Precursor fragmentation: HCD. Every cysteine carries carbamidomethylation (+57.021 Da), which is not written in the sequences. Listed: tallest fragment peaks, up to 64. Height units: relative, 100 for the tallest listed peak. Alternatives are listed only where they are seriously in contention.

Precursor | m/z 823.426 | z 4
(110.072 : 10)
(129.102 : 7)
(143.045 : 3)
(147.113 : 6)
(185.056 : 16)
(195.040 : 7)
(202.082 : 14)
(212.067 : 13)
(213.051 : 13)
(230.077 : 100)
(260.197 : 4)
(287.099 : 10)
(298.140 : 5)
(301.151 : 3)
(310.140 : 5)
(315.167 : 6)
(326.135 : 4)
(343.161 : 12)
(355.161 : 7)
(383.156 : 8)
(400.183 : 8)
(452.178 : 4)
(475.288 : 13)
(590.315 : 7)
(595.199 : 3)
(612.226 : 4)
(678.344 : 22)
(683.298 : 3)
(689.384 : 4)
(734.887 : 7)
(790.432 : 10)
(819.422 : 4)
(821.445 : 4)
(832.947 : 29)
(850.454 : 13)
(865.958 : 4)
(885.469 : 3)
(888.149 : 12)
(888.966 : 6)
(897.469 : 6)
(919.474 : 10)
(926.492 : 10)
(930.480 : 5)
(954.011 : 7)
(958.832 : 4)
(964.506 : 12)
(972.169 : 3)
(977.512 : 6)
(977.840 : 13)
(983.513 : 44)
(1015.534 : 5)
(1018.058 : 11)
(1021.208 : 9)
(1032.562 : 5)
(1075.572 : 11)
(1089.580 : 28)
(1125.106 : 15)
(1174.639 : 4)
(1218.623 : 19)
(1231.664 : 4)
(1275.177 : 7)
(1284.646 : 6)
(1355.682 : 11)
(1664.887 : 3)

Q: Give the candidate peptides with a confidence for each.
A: DNLGNDLSNVVDKLEPVLHEGLETVDNTLK
Estimated confidence: firm, 99%

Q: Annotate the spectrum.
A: [(147.11, "y1"), (260.20, "y2"), (475.29, "y4"), (590.32, "y5"), (689.38, "y6"), (790.43, "y7"), (919.47, "y8"), (1032.56, "y9"), (1089.58, "y10"), (1218.62, "y11"), (1355.68, "y12"), (678.34, "y12(2+)"), (734.89, "y13(2+)"), (1664.89, "y15"), (832.95, "y15(2+)"), (897.47, "y16(2+)"), (954.01, "y17(2+)"), (1018.06, "y18(2+)"), (1075.57, "y19(2+)"), (1125.11, "y20(2+)"), (1174.64, "y21(2+)"), (1231.66, "y22(2+)"), (821.45, "y22(3+)"), (1275.18, "y23(2+)"), (850.45, "y23(3+)"), (888.15, "y24(3+)"), (926.49, "y25(3+)"), (964.51, "y26(3+)"), (983.51, "y27(3+)"), (1021.21, "y28(3+)"), (230.08, "b2"), (343.16, "b3"), (400.18, "b4"), (129.10, "y1-18"), (1015.53, "y9-17"), (212.07, "b2-18"), (213.05, "b2-17"), (326.14, "b3-17"), (383.16, "b4-17"), (612.23, "b6-17"), (202.08, "a2"), (315.17, "a3"), (287.10, "int GND"), (301.15, "int SNV"), (110.07, "imm H")]

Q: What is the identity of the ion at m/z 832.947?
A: m/z 832.947 = y15(2+); the last 15 residues (PVLHEGLETVDNTLK), charge 2+.

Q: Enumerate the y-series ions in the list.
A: y1, y2, y4, y5, y6, y7, y8, y9, y10, y11, y12, y13, y15, y16, y17, y18, y19, y20, y21, y22, y23, y24, y25, y26, y27 and y28.